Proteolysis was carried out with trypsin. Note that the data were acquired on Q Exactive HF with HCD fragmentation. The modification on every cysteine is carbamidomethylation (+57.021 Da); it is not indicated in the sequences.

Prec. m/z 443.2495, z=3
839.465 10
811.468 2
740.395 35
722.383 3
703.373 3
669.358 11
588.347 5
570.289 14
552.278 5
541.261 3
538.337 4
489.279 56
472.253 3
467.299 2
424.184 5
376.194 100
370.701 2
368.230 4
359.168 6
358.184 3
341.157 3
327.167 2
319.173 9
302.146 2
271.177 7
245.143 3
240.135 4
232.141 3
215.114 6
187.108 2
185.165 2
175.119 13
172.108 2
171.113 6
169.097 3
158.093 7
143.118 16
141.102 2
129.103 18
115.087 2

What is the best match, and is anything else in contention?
{"AVKPAASDVLGSGR": "99%"}

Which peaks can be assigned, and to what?
376.194 → y4
489.279 → y5
740.395 → b8
143.118 → a2
175.119 → y1
839.465 → b9
319.173 → y3
158.093 → y1-NH3
171.113 → b2
359.168 → y4-NH3
215.114 → y2-NH3
588.347 → y6
368.230 → int KPAA
240.135 → int PAA
538.337 → b6
245.143 → y5^2
722.383 → b8-H2O
358.184 → y4-H2O
541.261 → int PAASDV
232.141 → y2
703.373 → y7
472.253 → y5-NH3
169.097 → int PA
302.146 → y3-NH3
370.701 → b8^2
327.167 → int PAAS
467.299 → b5
141.102 → b3-H2O^2
811.468 → a9

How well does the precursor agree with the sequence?
Using the theoretical m/z of 443.2491, one obtains an error of +0.8 ppm.

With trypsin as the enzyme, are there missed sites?
No missed cleavages.